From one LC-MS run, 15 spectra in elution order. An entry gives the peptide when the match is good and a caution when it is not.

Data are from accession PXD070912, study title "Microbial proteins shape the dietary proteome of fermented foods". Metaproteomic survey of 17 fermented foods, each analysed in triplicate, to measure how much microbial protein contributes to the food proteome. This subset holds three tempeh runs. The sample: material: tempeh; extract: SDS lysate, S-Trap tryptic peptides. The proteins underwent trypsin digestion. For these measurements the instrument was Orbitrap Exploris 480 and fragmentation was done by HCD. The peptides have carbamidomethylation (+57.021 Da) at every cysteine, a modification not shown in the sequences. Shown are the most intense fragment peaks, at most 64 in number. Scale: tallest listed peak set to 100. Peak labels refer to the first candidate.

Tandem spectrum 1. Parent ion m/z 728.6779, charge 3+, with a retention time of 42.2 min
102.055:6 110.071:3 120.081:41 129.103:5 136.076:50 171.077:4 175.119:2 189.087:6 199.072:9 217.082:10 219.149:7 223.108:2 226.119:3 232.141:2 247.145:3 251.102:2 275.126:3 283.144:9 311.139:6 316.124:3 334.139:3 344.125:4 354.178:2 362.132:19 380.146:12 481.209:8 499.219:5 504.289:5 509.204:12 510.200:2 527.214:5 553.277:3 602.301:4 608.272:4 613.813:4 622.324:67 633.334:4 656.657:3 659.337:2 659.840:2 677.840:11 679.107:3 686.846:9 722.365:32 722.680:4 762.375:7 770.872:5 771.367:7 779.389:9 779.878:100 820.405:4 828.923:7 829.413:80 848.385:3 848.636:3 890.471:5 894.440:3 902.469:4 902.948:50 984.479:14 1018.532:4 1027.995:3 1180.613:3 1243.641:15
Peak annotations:
a1 102.06
F immonium 120.08
Y immonium 136.08
y1 175.12
a2 189.09
b2-H2O 199.07
b2 217.08
FV-CO internal 219.15
SY-CO internal 223.11
PQ internal 226.12
y2 232.14
FV internal 247.15
SY internal 251.10
YF-CO internal 283.14
YF internal 311.14
PQQ internal 354.18
b3-H2O 362.13
b3 380.15
a4 499.22
y5 504.29
b4-H2O 509.20
b4 527.21
y16³⁺ 602.30
b5-H2O 608.27
y11-NH3²⁺ 613.81
y11²⁺ 622.32
y6 633.33
y17³⁺ 656.66
y12-H2O²⁺ 677.84
y12²⁺ 686.85
y13²⁺ 722.37
precursor-H2O³⁺ 722.68
y7 762.38
y14-H2O²⁺ 770.87
y14-NH3²⁺ 771.37
y14²⁺ 779.88
y15-H2O²⁺ 820.41
y15²⁺ 829.41
y8 890.47
y16-NH3²⁺ 894.44
y16²⁺ 902.95
y17²⁺ 984.48
y9 1018.53
y18²⁺ 1028.00
y11 1243.64
Match: ESYFVDAQ[Deamidated]PQQKEEGSKGR
Reliability: very high
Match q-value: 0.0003; Neutral mass: 2183.012 Da

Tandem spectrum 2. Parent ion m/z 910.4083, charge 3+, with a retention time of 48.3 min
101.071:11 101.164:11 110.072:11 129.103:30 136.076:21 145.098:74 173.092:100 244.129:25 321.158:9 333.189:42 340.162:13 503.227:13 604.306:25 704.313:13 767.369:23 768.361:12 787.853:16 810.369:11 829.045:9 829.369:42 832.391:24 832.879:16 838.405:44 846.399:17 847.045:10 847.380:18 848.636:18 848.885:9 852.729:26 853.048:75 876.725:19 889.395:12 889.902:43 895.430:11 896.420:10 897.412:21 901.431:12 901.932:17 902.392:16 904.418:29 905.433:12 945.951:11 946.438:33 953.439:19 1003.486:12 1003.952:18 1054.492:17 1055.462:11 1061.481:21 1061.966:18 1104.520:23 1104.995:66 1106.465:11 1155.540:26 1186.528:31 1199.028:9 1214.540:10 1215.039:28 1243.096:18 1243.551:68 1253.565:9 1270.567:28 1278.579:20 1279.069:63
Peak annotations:
Q immonium 101.07
H immonium 110.07
Y immonium 136.08
a2 145.10
b2 173.09
b3 244.13
y3 333.19
b5-H2O 340.16
b6-H2O 503.23
y6 604.31
y13²⁺ 704.31
y7 767.37
b15²⁺ 787.85
b16-H2O²⁺ 829.37
y15²⁺ 832.39
y8 838.41
y24³⁺ 853.05
y25³⁺ 876.73
y16²⁺ 889.90
precursor-H2O³⁺ 904.42
y17²⁺ 946.44
y9 953.44
y18²⁺ 1003.95
y10 1054.49
y19²⁺ 1061.48
y20²⁺ 1105.00
y11 1155.54
y21²⁺ 1186.53
b23²⁺ 1199.03
y22²⁺ 1215.04
y23²⁺ 1243.55
y12 1270.57
y24²⁺ 1279.07
Match: TAAGGYSDDIN[Deamidated]KQHDTTN[Deamidated]AYGVDTGR
Reliability: high
Other possibilities: TAAGGYSDDINKQ[Deamidated]HDTTN[Deamidated]AYGVDTGR, very low
Localization is not certain.
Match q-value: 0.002; Neutral mass: 2728.203 Da

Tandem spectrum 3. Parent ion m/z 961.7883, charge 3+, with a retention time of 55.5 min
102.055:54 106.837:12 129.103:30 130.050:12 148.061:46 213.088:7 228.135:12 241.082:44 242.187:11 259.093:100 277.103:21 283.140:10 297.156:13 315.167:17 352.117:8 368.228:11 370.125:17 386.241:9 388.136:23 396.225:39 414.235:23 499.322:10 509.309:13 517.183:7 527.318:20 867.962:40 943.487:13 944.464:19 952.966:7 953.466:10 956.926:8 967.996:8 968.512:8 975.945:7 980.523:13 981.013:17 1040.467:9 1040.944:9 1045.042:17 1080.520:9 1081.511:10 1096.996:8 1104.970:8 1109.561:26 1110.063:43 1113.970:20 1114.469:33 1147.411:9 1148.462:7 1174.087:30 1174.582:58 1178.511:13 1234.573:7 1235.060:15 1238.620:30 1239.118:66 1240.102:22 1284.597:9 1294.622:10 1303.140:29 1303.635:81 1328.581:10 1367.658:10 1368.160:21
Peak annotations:
a1 102.06
y1-H2O 129.10
b2-CH4SO 213.09
y2-H2O 242.19
y17²⁺ 975.95
y18²⁺ 1040.47
b10 1294.62
y22²⁺ 1303.14
y22²⁺ M+1 1303.64
y23-H2O²⁺ 1367.66
y23-H2O²⁺ M+1 1368.16
Match: EM[Oxidation]RKQIEEPHLFTCSCSSGNDVLK selected as M+2
Reliability: low
Neutral mass: 2882.343 Da (M+2 peak)

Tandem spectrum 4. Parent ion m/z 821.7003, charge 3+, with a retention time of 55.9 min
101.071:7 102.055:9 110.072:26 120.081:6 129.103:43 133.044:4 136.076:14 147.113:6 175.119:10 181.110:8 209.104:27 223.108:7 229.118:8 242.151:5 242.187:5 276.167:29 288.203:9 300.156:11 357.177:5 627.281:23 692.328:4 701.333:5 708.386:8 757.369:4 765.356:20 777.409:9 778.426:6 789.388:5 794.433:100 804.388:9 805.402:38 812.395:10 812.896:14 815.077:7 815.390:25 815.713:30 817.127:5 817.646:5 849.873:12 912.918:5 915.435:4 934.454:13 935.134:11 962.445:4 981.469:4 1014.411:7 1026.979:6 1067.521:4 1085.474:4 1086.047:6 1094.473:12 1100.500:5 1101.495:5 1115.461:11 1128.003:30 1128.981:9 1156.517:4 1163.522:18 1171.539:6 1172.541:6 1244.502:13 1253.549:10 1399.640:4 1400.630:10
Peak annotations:
E immonium 102.06
H immonium 110.07
Y immonium 136.08
y1 175.12
a2 181.11
b2 209.10
y2 276.17
LGE internal 300.16
y6 765.36
precursor-H2O³⁺ 815.71
b15²⁺ 849.87
y15²⁺ 912.92
b8 915.44
y16²⁺ 962.45
y17²⁺ 1026.98
b19-H2O²⁺ 1085.47
b19²⁺ 1094.47
b10 1101.50
y19²⁺ 1128.00
y20²⁺ 1163.52
Match: HASDEVYLGERDNPN[Deamidated]WTSDTR
Reliability: high
Other possibilities: HASDEVYLGERDN[Deamidated]PNWTSDTR, very low
Localization is not certain.
Neutral mass: 2462.079 Da

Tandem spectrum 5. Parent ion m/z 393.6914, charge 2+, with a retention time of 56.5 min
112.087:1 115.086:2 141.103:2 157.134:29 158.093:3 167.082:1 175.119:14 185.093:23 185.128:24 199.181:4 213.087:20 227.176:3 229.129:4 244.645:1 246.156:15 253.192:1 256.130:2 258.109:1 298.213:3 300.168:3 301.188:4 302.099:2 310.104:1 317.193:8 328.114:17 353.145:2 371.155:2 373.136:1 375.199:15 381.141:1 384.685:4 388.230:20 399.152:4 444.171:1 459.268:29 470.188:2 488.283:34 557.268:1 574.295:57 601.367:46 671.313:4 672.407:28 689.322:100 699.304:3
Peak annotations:
R-NH3 immonium 112.09
y1-NH3 158.09
y1 175.12
a2 185.09
b2 213.09
y2-NH3 229.13
y2 246.16
DAA internal 258.11
y3-NH3 300.17
DDA internal 302.10
b3-H2O 310.10
y3 317.19
b3 328.11
a4 371.16
DDAA internal 373.14
b4-H2O 381.14
precursor-H2O²⁺ 384.69
y4 388.23
b4 399.15
y5 459.27
b5 470.19
y6-NH3 557.27
y6 574.30
y7-H2O 671.31
y7 689.32
Match: PDDAAAAR
Reliability: very high
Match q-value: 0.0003; Neutral mass: 785.368 Da

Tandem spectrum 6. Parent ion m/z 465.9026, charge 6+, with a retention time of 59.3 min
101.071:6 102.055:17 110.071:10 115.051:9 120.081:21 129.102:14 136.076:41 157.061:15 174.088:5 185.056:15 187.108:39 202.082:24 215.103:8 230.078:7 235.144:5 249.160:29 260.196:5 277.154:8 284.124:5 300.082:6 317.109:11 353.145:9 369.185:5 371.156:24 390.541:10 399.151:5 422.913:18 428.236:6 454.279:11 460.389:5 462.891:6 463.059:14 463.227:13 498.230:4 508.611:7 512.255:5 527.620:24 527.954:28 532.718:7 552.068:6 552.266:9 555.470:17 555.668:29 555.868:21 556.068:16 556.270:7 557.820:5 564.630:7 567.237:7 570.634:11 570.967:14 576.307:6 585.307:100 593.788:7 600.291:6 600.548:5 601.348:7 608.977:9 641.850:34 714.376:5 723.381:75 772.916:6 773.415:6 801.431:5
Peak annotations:
E immonium 102.06
H immonium 110.07
F immonium 120.08
y1-H2O 129.10
Y immonium 136.08
YL-CO internal 249.16
y2 260.20
YL internal 277.15
y10³⁺ 390.54
y11³⁺ 428.24
y4 454.28
PRDE internal 498.23
y14³⁺ 564.63
y10-H2O²⁺ 576.31
y10²⁺ 585.31
y5 601.35
y11²⁺ 641.85
y12-H2O²⁺ 714.38
y12²⁺ 723.38
y13²⁺ 772.92
y13²⁺ M+1 773.42
y7 801.43
Match: KDPN[Deamidated]SEKPSDFVYLPRDEAFGHLK
Reliability: moderate
Other possibilities: KDPNSEKPSDFVYLPRDEAFGHLK selected as M+1, very low
Either deamidation, or the instrument picked a heavier isotope.
Neutral mass: 2789.372 Da

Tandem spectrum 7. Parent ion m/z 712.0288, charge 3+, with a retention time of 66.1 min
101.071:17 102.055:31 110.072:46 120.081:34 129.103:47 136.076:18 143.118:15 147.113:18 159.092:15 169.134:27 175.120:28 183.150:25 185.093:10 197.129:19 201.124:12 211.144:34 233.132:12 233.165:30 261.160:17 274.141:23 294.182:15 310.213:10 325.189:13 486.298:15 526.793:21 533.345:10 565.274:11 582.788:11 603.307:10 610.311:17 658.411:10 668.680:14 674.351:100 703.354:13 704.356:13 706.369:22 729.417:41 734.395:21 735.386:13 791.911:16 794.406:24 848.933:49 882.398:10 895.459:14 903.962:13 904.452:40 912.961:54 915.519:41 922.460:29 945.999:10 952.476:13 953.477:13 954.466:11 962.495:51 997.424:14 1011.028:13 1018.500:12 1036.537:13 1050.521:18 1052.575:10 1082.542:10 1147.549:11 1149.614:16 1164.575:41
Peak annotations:
Q immonium 101.07
E immonium 102.06
H immonium 110.07
y1-H2O 129.10
y1 147.11
W immonium 159.09
a2 201.12
y4 486.30
y6-NH3 734.40
b9 895.46
y8 952.48
y17²⁺ 953.48
b11-H2O 1164.58
Match: VES[Dehydrated]EGGLIQTWNSQHPELK
Reliability: very low
Other possibilities: VESEGGLIQT[Dehydrated]WNSQHPELK, very low; VESE[Dehydrated]GGLIQTWNSQHPELK, very low; VE[Dehydrated]SEGGLIQTWNSQHPELK, very low
Localization is not certain.
Neutral mass: 2133.065 Da

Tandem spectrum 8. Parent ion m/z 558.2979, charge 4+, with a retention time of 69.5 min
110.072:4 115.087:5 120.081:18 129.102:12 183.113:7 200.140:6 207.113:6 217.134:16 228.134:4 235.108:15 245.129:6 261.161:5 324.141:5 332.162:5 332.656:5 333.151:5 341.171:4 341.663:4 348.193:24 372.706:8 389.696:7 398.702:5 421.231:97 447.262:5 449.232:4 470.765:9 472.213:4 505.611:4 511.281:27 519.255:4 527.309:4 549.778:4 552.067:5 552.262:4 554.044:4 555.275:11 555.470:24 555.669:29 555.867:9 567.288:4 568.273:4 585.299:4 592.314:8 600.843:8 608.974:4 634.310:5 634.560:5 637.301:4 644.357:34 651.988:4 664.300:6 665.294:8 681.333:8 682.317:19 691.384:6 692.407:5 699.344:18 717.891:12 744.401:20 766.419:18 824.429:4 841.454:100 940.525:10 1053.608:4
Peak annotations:
F immonium 120.08
a2 200.14
FS-CO internal 207.11
PF-CO internal 217.13
b2 228.13
FS internal 235.11
PF internal 245.13
FL internal 261.16
PFS internal 332.16
b6-H2O²⁺ 341.17
b6-NH3²⁺ 341.66
SFL internal 348.19
y6²⁺ 372.71
b7-H2O²⁺ 389.70
b7²⁺ 398.70
y7²⁺ 421.23
SFLV internal 447.26
y8²⁺ 470.77
KNN[Deamidated]N internal 472.21
y13³⁺ 511.28
y4 519.26
y9²⁺ 527.31
precursor-NH3⁴⁺ 554.04
b5-H2O 567.29
b5-NH3 568.27
b5 585.30
PFSFL internal 592.31
y10²⁺ 600.84
y11²⁺ 644.36
b6-H2O 681.33
b6-NH3 682.32
PFSFLV internal 691.38
b6 699.34
y12²⁺ 717.89
y6 744.40
y13²⁺ 766.42
y7-NH3 824.43
y7 841.45
y8 940.53
y9 1053.61
Match: QVKNN[Deamidated]NPFSFLVPPKESQR
Reliability: low
Other possibilities: QVKN[Deamidated]NNPFSFLVPPKESQR, low; Q[Deamidated]VKNNNPFSFLVPPKESQR, very low
Localization is not certain.
Neutral mass: 2229.162 Da

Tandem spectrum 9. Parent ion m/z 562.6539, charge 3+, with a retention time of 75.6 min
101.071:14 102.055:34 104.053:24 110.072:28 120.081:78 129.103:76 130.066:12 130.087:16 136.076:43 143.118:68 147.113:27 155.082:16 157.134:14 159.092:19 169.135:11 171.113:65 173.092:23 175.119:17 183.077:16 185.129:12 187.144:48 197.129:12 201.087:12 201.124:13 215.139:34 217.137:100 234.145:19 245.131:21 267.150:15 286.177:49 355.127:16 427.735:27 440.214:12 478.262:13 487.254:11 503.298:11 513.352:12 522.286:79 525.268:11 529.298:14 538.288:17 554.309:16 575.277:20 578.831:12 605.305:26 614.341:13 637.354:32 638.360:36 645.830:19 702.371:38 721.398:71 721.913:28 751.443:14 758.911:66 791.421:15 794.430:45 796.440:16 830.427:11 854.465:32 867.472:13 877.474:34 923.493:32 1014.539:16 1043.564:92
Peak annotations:
E immonium 102.06
M immonium 104.05
F immonium 120.08
a2 217.14
b2 245.13
TLA internal 286.18
y9²⁺ 522.29
y10²⁺ 578.83
y5 605.31
y11²⁺ 614.34
y7-NH3 830.43
y9 1043.56
Match: MITLAIPVNKPGRFE
Reliability: moderate
Neutral mass: 1684.940 Da

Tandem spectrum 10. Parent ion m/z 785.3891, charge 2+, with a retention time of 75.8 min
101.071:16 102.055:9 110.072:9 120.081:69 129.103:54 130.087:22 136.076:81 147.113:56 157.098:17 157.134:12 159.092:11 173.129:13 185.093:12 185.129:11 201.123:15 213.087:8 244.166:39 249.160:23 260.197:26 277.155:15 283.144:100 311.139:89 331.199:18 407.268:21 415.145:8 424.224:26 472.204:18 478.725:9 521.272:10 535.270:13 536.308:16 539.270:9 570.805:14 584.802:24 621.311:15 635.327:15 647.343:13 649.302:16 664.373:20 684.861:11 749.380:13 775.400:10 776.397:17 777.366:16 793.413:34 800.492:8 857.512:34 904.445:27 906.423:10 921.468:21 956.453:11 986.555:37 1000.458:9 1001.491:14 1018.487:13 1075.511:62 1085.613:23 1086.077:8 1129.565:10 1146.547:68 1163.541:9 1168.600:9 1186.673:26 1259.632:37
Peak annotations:
Q immonium 101.07
E immonium 102.06
F immonium 120.08
y1-H2O 129.10
y1-NH3 130.09
Y immonium 136.08
y1 147.11
LA-CO internal 157.13
LA internal 185.13
YL-CO internal 249.16
y2 260.20
YL internal 277.16
a2 283.14
b2 311.14
y3 407.27
b3 424.22
y4 536.31
y11-H2O²⁺ 621.31
y5-NH3 647.34
b6 649.30
y5 664.37
y6-H2O 775.40
y6-NH3 776.40
b7 777.37
y6 793.41
y7-NH3 904.45
y7 921.47
y8 1018.49
y9 1075.51
y10 1146.55
y11 1259.63
Match: FYLAGN[Ammonia-loss]QEQEFLK
Reliability: moderate
Neutral mass: 1568.764 Da

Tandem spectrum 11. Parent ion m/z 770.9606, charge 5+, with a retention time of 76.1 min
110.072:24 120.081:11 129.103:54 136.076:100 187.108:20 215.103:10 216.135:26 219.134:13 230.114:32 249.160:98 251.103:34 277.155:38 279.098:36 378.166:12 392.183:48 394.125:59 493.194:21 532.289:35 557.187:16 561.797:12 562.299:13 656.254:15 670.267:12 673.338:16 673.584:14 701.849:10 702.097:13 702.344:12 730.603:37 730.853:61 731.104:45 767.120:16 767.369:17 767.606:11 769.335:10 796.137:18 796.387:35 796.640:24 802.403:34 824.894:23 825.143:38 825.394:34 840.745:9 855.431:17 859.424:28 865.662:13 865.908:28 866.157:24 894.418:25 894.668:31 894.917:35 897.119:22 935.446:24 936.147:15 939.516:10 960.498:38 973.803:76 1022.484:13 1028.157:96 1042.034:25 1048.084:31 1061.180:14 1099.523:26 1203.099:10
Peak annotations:
H immonium 110.07
F immonium 120.08
Y immonium 136.08
a2 249.16
b2 277.16
YDV internal 378.17
b3 392.18
DYD internal 394.13
DYDV internal 493.19
y4 532.29
YDYD internal 557.19
b5 670.27
precursor-H2O⁵⁺ 767.37
b6 769.34
y22³⁺ 802.40
y24³⁺ 859.42
y25³⁺ 897.12
y26³⁺ 935.45
y27³⁺ 973.80
y28³⁺ 1028.16
y29³⁺ 1061.18
y30³⁺ 1099.52
y22²⁺ 1203.10
Match: IYDYDVYN[Deamidated]DLGNPDHGENFARPILGGSSTHPYPR
Reliability: very low
Other possibilities: IYDYDVYNDLGN[Deamidated]PDHGENFARPILGGSSTHPYPR, very low; IYDYDVYNDLGNPDHGENFARPILGGSSTHPYPR selected as M+1, very low; IYDYDVYNDLGNPDHGEN[Deamidated]FARPILGGSSTHPYPR, very low
Neutral mass: 3849.767 Da

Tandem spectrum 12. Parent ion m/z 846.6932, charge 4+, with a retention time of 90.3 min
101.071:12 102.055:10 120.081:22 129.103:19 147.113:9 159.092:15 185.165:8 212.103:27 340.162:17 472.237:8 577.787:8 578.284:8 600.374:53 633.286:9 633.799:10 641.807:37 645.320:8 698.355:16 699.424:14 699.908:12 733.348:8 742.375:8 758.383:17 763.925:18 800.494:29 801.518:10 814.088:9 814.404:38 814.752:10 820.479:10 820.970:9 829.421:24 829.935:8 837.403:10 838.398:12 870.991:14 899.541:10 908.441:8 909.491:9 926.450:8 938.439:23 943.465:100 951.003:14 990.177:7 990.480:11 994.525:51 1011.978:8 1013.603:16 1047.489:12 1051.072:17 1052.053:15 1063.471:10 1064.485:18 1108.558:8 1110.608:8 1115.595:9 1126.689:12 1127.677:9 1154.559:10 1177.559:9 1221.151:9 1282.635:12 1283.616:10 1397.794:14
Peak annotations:
Q immonium 101.07
E immonium 102.06
F immonium 120.08
y1-H2O 129.10
y1 147.11
NP internal 212.10
PNQ internal 340.16
b8²⁺ 472.24
b10²⁺ 577.79
b10²⁺ M+1 578.28
y5 600.37
b11²⁺ 641.81
b12²⁺ 698.36
b13-NH3²⁺ 733.35
y27⁴⁺ 742.38
b6 758.38
y14²⁺ 763.93
y7 800.49
y22³⁺ 814.09
y15²⁺ 820.48
b7 829.42
y16²⁺ 870.99
b8-NH3 926.45
b8 943.47
y17²⁺ 951.00
y18²⁺ 994.53
y9 1013.60
y19²⁺ 1051.07
y10 1126.69
b10 1154.56
b11 1282.64
b23-NH3²⁺ 1283.62
y13 1397.79
Match: FRLPEDANPNQISCTLEN[Deamidated]GVLNVTVPKVEK selected as M+1
Reliability: high
Neutral mass: 3382.744 Da (M+1 peak)

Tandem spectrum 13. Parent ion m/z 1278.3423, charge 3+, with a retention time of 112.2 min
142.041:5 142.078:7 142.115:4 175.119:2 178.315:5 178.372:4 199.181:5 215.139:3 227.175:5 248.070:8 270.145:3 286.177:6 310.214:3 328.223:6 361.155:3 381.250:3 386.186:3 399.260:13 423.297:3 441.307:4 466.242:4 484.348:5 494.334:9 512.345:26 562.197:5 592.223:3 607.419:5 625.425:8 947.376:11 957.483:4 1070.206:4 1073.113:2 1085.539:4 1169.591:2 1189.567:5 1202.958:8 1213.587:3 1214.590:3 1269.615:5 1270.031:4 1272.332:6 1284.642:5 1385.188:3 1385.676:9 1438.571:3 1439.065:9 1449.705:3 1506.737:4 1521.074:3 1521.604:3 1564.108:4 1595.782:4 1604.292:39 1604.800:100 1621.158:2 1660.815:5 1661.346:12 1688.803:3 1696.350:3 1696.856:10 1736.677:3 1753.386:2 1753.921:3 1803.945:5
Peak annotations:
y1 175.12
a2 199.18
IT internal 215.14
b2 227.18
TLA internal 286.18
b3-H2O 310.21
b3 328.22
AIPV internal 381.25
ITLA internal 399.26
b4-H2O 423.30
b4 441.31
y4 466.24
a5 484.35
b5-H2O 494.33
b5 512.35
b6-H2O 607.42
b6 625.43
y8 957.48
b19²⁺ 1073.11
y9 1085.54
y10 1213.59
y10 M+1 1214.59
precursor-H2O³⁺ 1272.33
y11 1284.64
y24²⁺ 1385.19
y26²⁺ 1506.74
y28-H2O²⁺ 1595.78
y28²⁺ 1604.80
y29²⁺ 1661.35
y15 1688.80
y30²⁺ 1696.86
y31²⁺ 1753.39
y32²⁺ 1803.95
Match: LITLAIPVN[Deamidated]KPGRFESFFLSSTEAQQSYLQGFSR
Reliability: very low
Neutral mass: 3832.005 Da

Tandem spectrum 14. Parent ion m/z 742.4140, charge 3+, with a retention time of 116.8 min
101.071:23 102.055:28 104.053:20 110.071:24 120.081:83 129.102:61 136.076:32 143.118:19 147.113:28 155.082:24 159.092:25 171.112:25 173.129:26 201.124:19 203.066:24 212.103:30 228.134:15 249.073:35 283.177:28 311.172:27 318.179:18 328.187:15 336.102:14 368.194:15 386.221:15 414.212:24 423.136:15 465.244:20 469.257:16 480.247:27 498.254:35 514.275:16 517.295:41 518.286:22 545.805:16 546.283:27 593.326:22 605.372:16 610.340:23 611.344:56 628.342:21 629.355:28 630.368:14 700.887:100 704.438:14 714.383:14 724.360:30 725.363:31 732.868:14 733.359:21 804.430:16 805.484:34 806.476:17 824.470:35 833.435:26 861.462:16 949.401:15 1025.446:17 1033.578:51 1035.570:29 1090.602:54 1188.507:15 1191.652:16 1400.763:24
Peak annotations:
M immonium 104.05
y1-H2O 129.10
a2 143.12
y1 147.11
W immonium 159.09
b2 171.11
PGG internal 212.10
b3 228.13
VPGG internal 311.17
PGGVG internal 368.19
a4 386.22
b4 414.21
PGGVGP internal 465.24
y9²⁺ 517.30
y10²⁺ 545.81
y5 605.37
b6-H2O 610.34
b6-H2O M+1 611.34
b6 628.34
y14²⁺ 700.89
y6 704.44
y7 805.48
b8 824.47
y9 1033.58
b11 1035.57
y10 1090.60
b13 1191.65
y14 1400.76
Match: VAGWITPVPGGVGPMTVTMLLK selected as M+1
Reliability: very high
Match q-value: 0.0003; Neutral mass: 2224.220 Da (M+1 peak)

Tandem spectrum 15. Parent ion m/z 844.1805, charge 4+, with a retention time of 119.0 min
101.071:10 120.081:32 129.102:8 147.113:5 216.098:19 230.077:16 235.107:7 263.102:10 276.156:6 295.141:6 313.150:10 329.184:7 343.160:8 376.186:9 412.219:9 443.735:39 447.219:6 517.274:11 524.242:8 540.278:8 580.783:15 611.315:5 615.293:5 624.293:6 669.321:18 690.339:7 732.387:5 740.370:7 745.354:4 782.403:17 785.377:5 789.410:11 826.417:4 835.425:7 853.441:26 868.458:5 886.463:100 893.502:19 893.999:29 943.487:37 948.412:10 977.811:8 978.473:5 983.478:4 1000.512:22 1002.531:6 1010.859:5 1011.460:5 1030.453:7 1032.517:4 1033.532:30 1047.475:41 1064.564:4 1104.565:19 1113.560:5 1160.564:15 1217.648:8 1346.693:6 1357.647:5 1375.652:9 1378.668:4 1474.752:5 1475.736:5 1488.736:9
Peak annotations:
Q immonium 101.07
F immonium 120.08
y1-H2O 129.10
y1 147.11
SQ internal 216.10
DN internal 230.08
a2 235.11
b2 263.10
y2 276.16
PSQ-H2O internal 295.14
PSQ internal 313.15
ISQ internal 329.18
b3 376.19
PSQV internal 412.22
y9²⁺ 443.74
b4 447.22
y10²⁺ 517.27
PSQVQ internal 540.28
PSQVQE internal 669.32
y7 732.39
y8 789.41
y9-H2O 868.46
y9 886.46
y18²⁺ 943.49
b9 948.41
b10-NH3 1030.45
y10 1033.53
b10 1047.48
y11 1104.57
b11 1160.56
y12 1217.65
y13 1346.69
b13-H2O 1357.65
b13 1375.65
y14 1474.75
b14 1488.74
Match: N[Deamidated]FLAGSQDNVISQIPSQVQELAFPGSAQAVEK
Reliability: high
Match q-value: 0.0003; Neutral mass: 3372.693 Da